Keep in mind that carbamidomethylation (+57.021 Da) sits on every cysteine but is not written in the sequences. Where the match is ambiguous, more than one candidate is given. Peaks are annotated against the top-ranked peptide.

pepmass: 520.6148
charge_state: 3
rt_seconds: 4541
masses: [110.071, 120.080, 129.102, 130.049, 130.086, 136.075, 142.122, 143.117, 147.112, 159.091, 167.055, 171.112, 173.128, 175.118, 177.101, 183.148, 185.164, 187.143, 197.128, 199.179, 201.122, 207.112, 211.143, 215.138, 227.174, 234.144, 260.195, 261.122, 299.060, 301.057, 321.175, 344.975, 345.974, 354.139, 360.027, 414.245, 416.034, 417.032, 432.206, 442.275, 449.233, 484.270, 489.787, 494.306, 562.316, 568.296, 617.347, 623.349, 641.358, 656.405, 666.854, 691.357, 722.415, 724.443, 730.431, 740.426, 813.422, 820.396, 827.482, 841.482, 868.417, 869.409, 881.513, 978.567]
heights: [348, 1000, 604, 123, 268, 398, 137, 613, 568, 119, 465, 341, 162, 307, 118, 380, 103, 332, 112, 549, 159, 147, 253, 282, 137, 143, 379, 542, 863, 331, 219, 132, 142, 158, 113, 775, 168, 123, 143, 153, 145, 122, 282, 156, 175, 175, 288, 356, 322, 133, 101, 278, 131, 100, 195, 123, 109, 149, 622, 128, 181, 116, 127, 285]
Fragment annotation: 147.11 y1 +K, 234.14 y2 +S, 321.18 y3 +S, 449.23 y4 +Q, 562.32 y5 +L, 691.36 y6 +E, 820.40 y7 +E, 641.36 b5, 740.43 b6 +V, 129.10 y1-H2O, 130.09 y1-NH3, 432.21 y4-NH3, 494.31 b4-H2O, 623.35 b5-H2O, 722.42 b6-H2O, 215.14 a2
What it could be:
1. ELRLEVEELQSSK: 99%
Theoretical neutral mass: 1558.8203 Da; Cleavages seen: 8 of 12; Protein: Myosin tail domain-containing protein (LOC115593208, A0A671VLB5); Location: 928-940; Organism: Sparus aurata; Neutral mass: 1558.823 Da; Stretches of unproven order: E1-E5

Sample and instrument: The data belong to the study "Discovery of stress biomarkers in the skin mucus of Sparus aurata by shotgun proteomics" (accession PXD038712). The sample material stems from Sparus aurata. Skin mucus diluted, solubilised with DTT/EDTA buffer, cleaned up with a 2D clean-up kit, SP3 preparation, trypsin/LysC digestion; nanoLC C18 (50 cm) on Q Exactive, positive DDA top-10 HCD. Experimental condition: material: skin mucus; treatment: hypoxia. Enzyme: trypsin. Instrument of acquisition: Q Exactive.